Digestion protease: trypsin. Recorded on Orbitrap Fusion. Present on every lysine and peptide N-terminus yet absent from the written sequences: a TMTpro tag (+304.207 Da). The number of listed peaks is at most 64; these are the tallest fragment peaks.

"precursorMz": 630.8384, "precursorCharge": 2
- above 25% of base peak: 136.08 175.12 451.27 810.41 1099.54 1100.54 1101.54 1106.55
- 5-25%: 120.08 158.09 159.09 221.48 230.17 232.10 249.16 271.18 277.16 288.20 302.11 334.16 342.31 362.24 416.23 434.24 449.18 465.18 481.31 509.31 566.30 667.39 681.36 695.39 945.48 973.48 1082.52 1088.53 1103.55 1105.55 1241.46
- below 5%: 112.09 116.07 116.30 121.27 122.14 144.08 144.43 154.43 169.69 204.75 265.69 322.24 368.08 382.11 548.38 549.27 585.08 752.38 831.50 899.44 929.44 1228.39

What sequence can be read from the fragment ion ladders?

For precursor m/z 630.8384 and charge 2+: neutral mass 1259.662 Da.

y ions read from the C-terminal end; the starting point is water plus a proton (19.018):
y1 175.12: +156.10 = R
y2 288.20: +113.08 = L/I
y3 451.27: +163.07 = Y
y4 566.30: +115.03 = D
y5 752.38: +186.08 = W
y6 899.44: +147.06 = F
Delta (MH+ - last y): 361.23 = G with the terminal +304.21

b-ion ladder, read starting at the N-terminus, from a single proton (1.007):
b1 362.24: +361.23 = G with the terminal +304.21
b2 509.31: +147.07 = F
b3 695.39: +186.08 = W
b4 810.41: +115.02 = D
b5 973.48: +163.07 = Y
From the final b ion to the full peptide (MH+, water subtracted): 269.18 = a gap, perhaps L/I + R

Peptide match GFWDYIR; calc. mass 1259.662 Da. The mass differences alone cannot distinguish L from I.

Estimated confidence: 0.99
Peak assignments: 175.12 [y1]; 288.20 [y2]; 451.27 [y3]; 566.30 [y4]; 752.38 [y5]; 899.44 [y6]; 362.24 [b1]; 509.31 [b2]; 695.39 [b3]; 810.41 [b4]; 973.48 [b5]; 158.09 [y1-NH3]; 271.18 [y2-NH3]; 434.24 [y3-NH3]; 549.27 [y4-NH3]; 481.31 [a2]; 667.39 [a3]; 945.48 [a5]; 249.16 [internal YI-CO]; 277.16 [internal YI]; 302.11 [internal WD]; 334.16 [internal FW]; 449.18 [internal FWD]; 465.18 [internal WDY]; 112.09 [immonium R-NH3]; 120.08 [immonium F]; 136.08 [immonium Y]; 159.09 [immonium W]